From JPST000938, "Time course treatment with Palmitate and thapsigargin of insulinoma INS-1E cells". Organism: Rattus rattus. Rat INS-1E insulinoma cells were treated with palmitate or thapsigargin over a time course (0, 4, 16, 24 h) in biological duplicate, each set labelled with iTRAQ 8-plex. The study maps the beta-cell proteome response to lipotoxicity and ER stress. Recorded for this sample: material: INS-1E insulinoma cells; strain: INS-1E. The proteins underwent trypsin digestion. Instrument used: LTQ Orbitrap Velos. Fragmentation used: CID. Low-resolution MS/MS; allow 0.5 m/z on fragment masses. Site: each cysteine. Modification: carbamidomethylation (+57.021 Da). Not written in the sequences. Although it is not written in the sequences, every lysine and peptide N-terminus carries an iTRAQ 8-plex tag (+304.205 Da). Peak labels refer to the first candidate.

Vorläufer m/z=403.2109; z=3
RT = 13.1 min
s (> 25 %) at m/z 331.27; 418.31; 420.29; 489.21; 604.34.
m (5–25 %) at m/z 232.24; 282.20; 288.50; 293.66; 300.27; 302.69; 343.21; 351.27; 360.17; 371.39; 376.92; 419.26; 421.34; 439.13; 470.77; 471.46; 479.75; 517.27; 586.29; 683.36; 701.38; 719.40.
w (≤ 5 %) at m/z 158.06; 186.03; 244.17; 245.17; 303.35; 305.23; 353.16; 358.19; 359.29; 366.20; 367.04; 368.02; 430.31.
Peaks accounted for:
m/z 232.24: y2
m/z 331.27: y3
m/z 418.31: y4
m/z 302.69: y6++
m/z 420.29: b1
m/z 719.40: b4
m/z 360.17: b4++
m/z 701.38: b4-H2O
m/z 351.27: b4-H2O++
m/z 430.31: b6-H2O++
m/z 479.75: b7-H2O++
m/z 586.29: y6-H2O or b3-H2O
m/z 604.34: y6 or b3
m/z 419.26: y4 isotope
m/z 421.34: b1 isotope
Proposed sequence: DPSDASVGR
Assignment confidence: very strong
Alternative assignments: none in contention
Modifications: only the fixed ones
Chemical formula: C42[13C]7H82N15[15N]O19
Mass error: -3.2 ppm
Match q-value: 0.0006
Precursor neutral mass: 1206.611 Da